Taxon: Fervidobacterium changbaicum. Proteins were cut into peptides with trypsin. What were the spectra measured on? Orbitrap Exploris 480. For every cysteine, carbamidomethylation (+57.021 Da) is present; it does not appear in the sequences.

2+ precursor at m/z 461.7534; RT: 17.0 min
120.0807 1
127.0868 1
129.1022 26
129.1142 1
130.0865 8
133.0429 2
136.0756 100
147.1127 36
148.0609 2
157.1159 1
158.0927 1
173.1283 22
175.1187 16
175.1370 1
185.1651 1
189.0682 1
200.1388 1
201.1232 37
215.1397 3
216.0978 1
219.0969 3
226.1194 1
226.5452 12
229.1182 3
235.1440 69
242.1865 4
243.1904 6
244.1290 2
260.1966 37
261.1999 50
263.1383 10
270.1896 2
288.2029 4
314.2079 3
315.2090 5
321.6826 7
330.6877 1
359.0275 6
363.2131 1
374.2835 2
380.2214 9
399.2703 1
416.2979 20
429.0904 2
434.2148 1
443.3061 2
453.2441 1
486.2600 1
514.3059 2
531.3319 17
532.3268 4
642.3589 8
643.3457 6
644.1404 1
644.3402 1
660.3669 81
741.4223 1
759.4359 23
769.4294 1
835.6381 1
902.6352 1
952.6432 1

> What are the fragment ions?
| m/z | ion |
|---|---|
| 175.1187 | y1 |
| 288.2029 | y2 |
| 416.2979 | y3 |
| 660.3669 | y5 |
| 330.6877 | y5++ |
| 759.4359 | y6 |
| 380.2214 | y6++ |
| 263.1383 | b2 |
| 158.0927 | y1-NH3 |
| 399.2703 | y3-NH3 |
| 642.3589 | y5-H2O |
| 643.3457 | y5-NH3 |
| 321.6826 | y5-H2O++ |
| 741.4223 | y6-H2O |
| 235.1440 | a2 |
| 453.2441 | precursor-NH3++ |
| 201.1232 | internal VE-CO |
| 229.1182 | internal VE |
| 242.1865 | internal KI |
| 244.1290 | internal DK |
| 129.1142 | imm R |
| 136.0756 | imm Y |

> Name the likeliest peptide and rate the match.
YVEDKIR (confidence 99%)

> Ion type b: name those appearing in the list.
b2.

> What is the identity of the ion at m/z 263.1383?
It is b2 at m/z 263.1383: the first 2 residues (YV), charge 1+.

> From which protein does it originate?
Pyruvate synthase (CBS1_03525, A0ABX5QQZ5), residues 155 to 161.

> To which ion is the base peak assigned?
At m/z 136.0756 the ion is imm Y, which denotes the immonium ion of tyrosine.